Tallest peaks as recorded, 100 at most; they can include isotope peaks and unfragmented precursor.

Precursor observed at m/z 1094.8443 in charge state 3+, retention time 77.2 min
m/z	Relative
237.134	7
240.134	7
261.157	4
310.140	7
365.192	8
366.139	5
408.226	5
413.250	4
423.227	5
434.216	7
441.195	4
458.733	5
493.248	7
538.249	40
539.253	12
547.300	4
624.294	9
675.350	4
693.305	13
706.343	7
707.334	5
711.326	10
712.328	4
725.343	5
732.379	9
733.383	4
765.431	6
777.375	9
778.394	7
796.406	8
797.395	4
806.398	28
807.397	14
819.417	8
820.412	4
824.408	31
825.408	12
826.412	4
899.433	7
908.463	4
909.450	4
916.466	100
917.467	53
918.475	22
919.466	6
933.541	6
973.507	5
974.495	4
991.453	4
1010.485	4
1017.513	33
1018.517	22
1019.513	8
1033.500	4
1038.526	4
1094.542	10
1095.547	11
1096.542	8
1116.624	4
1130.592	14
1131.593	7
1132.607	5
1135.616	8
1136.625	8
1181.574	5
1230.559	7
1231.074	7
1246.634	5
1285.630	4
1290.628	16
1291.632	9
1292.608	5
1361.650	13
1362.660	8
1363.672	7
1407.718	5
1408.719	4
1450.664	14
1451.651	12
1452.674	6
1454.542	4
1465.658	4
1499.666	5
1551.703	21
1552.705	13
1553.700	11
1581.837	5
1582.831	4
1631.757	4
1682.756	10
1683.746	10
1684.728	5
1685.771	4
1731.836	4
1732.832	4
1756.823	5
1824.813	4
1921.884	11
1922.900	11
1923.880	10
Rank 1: VHQQMSLPPDLDPAAMTC[+57.0215]C[+57.0215]LTPSGQLC[+57.0215]VR
Chance of being right: 99%
Mods: carbamidomethylation on C18, carbamidomethylation on C19 and carbamidomethylation on C27; Monoisotopic mass: 3281.5124 Da; Mass error: -0.4 ppm; Intensity explained: 71%; Bonds covered: 21 of 28; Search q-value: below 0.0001; From protein: Heat shock protein beta-9 (JEQ12_002744, A0A6P7EJ40); Residues: 101-129; Species: Ovis aries; Order not fixed by the main ion series: V1-H2, P8-L11, C27-R29
Assignments: y8 at 916.466, y8+i at 917.467, int PPDLD at 538.249, y9 at 1017.513, b7 at 824.408, b7-H2O at 806.398, y8+2i at 918.475, y9+i at 1018.517, y13 at 1551.703, y11 at 1290.628, b7-H2O+i at 807.397, y12 at 1450.664, y10 at 1130.592, b6-H2O at 693.305, y13+i at 1552.705, b12 at 1361.650, b7+i at 825.408, int PPDLD+i at 539.253, y13+2i at 1553.700, y17+i at 1922.900, y17 at 1921.884, y14+i at 1683.746, y14 at 1682.756, b6 at 711.326, b5 at 624.294, y11+i at 1291.632, y6 at 732.379, y7 at 819.417, b12+i at 1362.660, y9+2i at 1019.513, b3 at 365.192, int PAA at 240.134, b12+2i at 1363.672, int PPD at 310.140, y3 at 434.216, y10+i at 1131.593, y8-NH3 at 899.433, b2 at 237.134, b4 at 493.248, b11 at 1246.634, y8²⁺ at 458.733, b16+i at 1732.832, y5 at 675.350, b7+2i at 826.412, y16 at 1824.813, y4 at 547.300, int PDLD at 441.195, b6+i at 712.328, b16 at 1731.836, y6+i at 733.383

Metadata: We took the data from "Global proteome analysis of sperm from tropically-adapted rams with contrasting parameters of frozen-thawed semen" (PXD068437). The biological source of the sample is Ovis aries. Recorded for this sample: strain: hair sheep. Protein digestion was performed with trypsin. The mass spectrometer used for acquisition was Q Exactive Plus.